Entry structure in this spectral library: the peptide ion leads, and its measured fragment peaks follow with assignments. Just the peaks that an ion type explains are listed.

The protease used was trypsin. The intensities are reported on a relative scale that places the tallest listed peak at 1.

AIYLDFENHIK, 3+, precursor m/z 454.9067
102.055 0.013 <E immonium>,
110.071 0.068 <H immonium>,
120.081 0.138 <F immonium>,
129.102 0.064 <y1-H2O>,
130.086 0.050 <y1-NH3>,
136.076 1.000 <Y immonium>,
147.113 0.075 <y1>,
157.134 0.659 <a2>,
185.128 0.094 <b2>,
201.123 0.035 <internal LD-CO>,
229.119 0.024 <internal LD>,
235.108 0.040 <internal DF-CO>,
249.160 0.403 <internal IY-CO>,
251.150 0.023 <internal HI>,
252.110 0.031 <internal NH>,
260.197 0.023 <y2>,
263.103 0.012 <internal DF>,
277.154 0.062 <internal IY>,
365.193 0.011 <internal NHI>,
381.150 0.014 <internal ENH>,
392.184 0.013 <internal YLD>,
397.254 0.045 <y3>,
511.299 0.024 <y4>,
640.342 0.039 <y5>,
787.412 0.064 <y6>,
885.413 0.044 <y7-NH3>,
902.436 0.137 <y7>
Posterior probability: 0.99

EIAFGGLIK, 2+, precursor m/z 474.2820
84.045 0.127 <E-H2O immonium>,
84.081 0.093 <K-NH3 immonium>,
86.096 1.000 <L/I immonium>,
102.055 0.101 <a1>,
120.081 0.718 <F immonium>,
129.102 0.115 <y1-H2O>,
130.086 0.114 <y1-NH3>,
147.113 0.200 <y1>,
185.128 0.017 <internal IA>,
191.118 0.169 <internal AF-CO>,
215.139 0.769 <a2>,
219.113 0.040 <internal AF>,
225.123 0.088 <b2-H2O>,
228.134 0.134 <internal GGL>,
242.187 0.014 <y2-H2O>,
243.133 0.113 <b2>,
260.196 0.161 <y2>,
262.118 0.069 <internal FGG>,
296.160 0.055 <b3-H2O>,
333.156 0.063 <internal AFGG>,
341.218 0.049 <internal GGLI>,
375.203 0.079 <internal FGGL>,
430.303 0.059 <y4>,
487.323 0.502 <y5>,
557.272 0.015 <b6-H2O>,
634.392 0.239 <y6>,
705.430 0.263 <y7>
Posterior probability: 0.99

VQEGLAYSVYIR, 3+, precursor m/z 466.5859
101.071 0.099 <Q immonium>,
102.054 0.045 <E immonium>,
136.076 1.000 <Y immonium>,
143.118 0.137 <internal GL-CO>,
171.113 0.021 <internal GL>,
175.119 0.262 <y1>,
228.135 0.027 <b2>,
235.107 0.025 <internal AY>,
242.149 0.023 <internal GLA>,
258.108 0.033 <internal QE>,
271.176 0.030 <y2-NH3>,
288.203 0.107 <y2>,
300.154 0.025 <internal EGL>,
315.129 0.023 <internal QEG>,
414.199 0.026 <b4>,
434.240 0.038 <y3-NH3>,
451.264 0.328 <y3>,
527.280 0.025 <b5>,
550.332 0.142 <y4>,
598.318 0.029 <b6>,
637.361 0.291 <y5>,
782.417 0.029 <y6-H2O>,
800.430 0.051 <y6>,
853.459 0.039 <y7-H2O>
Posterior probability: 0.99

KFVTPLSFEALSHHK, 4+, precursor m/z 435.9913
120.081 1.000 <F immonium>,
129.102 0.201 <y1-H2O>,
130.086 0.070 <y1-NH3>,
147.113 0.083 <y1>,
266.161 0.113 <y2-H2O>,
284.171 0.218 <y2>,
357.229 0.097 <b3-H2O>,
364.150 0.072 <internal SFE>,
375.239 0.110 <b3>,
421.228 0.029 <y3>,
458.275 0.316 <b4-H2O>,
476.287 0.396 <b4>,
508.260 0.153 <y4>,
555.328 0.042 <b5-H2O>,
573.337 0.104 <b5>,
621.346 0.104 <y5>,
674.366 0.025 <y6-H2O>,
692.380 0.213 <y6>,
803.417 0.029 <y7-H2O>,
821.427 0.168 <y7>
Posterior probability: 0.99